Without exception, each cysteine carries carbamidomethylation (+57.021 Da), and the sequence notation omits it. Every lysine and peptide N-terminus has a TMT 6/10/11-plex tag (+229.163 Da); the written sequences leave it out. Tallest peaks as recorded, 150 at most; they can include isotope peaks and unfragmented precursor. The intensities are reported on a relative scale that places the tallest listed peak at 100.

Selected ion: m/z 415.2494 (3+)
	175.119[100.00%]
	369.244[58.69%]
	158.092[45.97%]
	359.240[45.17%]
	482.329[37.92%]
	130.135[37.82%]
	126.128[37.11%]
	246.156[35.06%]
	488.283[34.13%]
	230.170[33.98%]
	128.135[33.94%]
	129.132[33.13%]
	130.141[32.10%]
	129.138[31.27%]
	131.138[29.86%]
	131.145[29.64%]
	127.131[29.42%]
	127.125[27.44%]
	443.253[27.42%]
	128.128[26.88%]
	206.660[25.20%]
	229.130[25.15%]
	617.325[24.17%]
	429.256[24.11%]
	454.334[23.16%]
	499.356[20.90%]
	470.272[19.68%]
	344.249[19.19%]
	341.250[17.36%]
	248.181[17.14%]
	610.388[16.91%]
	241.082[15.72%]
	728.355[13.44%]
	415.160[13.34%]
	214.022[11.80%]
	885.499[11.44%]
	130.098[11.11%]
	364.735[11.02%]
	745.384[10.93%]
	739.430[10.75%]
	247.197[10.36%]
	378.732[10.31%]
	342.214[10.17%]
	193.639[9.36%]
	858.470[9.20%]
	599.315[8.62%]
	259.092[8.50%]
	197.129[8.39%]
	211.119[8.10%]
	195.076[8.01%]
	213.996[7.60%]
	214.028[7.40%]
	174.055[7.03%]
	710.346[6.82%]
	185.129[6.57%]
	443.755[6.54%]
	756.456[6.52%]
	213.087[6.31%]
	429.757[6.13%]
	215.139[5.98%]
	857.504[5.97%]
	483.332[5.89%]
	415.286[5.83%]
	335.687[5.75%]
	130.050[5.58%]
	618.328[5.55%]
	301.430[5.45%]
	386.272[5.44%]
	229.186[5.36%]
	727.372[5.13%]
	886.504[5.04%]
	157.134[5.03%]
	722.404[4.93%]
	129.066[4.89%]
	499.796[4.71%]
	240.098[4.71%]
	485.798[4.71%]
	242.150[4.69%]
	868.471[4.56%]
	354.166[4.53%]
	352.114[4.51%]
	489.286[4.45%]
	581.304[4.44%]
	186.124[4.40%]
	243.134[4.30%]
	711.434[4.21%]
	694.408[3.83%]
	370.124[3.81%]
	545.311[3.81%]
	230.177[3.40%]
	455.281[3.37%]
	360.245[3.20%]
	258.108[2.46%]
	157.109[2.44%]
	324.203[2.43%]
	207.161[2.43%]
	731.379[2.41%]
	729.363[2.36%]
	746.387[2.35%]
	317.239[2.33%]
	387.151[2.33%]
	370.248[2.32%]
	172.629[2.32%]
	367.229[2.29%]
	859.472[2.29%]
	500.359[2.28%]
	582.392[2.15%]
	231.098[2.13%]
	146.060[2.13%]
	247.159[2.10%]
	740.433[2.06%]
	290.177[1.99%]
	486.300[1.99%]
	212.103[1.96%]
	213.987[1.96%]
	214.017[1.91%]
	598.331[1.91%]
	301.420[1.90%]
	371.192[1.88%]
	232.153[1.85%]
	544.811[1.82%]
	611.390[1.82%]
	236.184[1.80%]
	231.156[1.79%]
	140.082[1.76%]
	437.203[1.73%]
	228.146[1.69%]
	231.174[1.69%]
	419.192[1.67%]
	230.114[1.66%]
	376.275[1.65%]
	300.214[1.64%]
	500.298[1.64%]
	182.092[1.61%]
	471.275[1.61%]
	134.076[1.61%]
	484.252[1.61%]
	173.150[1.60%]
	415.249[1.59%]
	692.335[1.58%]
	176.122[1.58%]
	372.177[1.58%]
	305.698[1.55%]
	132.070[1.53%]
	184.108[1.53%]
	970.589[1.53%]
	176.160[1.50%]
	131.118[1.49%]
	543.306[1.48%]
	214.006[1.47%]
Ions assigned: reporter ion 126.13 | reporter ion 127.13 | reporter ion 127.13 | reporter ion 128.13 | reporter ion 128.14 | reporter ion 129.13 | reporter ion 129.14 | reporter ion 130.14 | reporter ion 130.14 | reporter ion 131.14 | reporter ion 131.15 | y1-H2O 157.11 | int LA-CO 157.13 | y1-NH3 158.09 | y1 175.12 | y1 isotope 176.12 | int LA 185.13 | b1++ 193.64 | int EL-CO 215.14 | y2-H2O 228.15 | y2-NH3 229.13 | int QE-CO 230.11 | tag ion 230.17 | int EE-CO 231.10 | int QE-H2O 240.10 | int EE-H2O 241.08 | int IQ 242.15 | int EL 243.13 | y2 246.16 | y2 isotope 247.16 | int QE 258.11 | int EE 259.09 | b3-NH3++ 305.70 | y3-NH3 342.21 | int EEL-H2O 354.17 | y3 359.24 | y3 isotope 360.25 | int IQE 371.19 | int EEL 372.18 | b4++ 378.73 | b1 386.27 | int QEE 387.15 | p+++ 415.25 | b5++ 443.25 | b5++ isotope 443.76 | y4-H2O 470.27 | y4-H2O isotope 471.28 | b2-NH3 482.33 | b2-NH3 isotope 483.33 | y4 488.28 | y4 isotope 489.29 | b2 499.36 | b6++ 499.80 | b6++ isotope 500.30 | b2 isotope 500.36 | y5-H2O 599.32 | b3-NH3 610.39 | b3-NH3 isotope 611.39 | y5 617.33 | y5 isotope 618.33 | y6-H2O 727.37 | y6-NH3 728.36 | y6-NH3 isotope 729.36 | b4-NH3 739.43 | b4-NH3 isotope 740.43 | y6 745.38 | y6 isotope 746.39 | b4 756.46 | a5 857.50 | y7 858.47 | y7 isotope 859.47 | b5-NH3 868.47 | b5 885.50 | b5 isotope 886.50
Ranking:
1. RIQEELAR - secure, 99%
Formula: C50[13C]4H95N16[15N]O16 | Error: +1.3 ppm | Matched intensity: 70% | Protein: E3 ubiquitin-protein ligase TRIM32 (Trim32, Q8CH72) | Organism: Mus musculus | Precursor neutral mass: 1242.726 Da

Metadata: Sample: Mus musculus. The sample: run type: fraction series; material: hippocampus; time: 12 months of age; extract: RIPA-insoluble fraction (8 M urea, 2% SDS); tmt mix: wild type and N40K transgenic; fraction: 33. Protease used: trypsin. The spectra come from Q Exactive HF, and fragmentation was by HCD.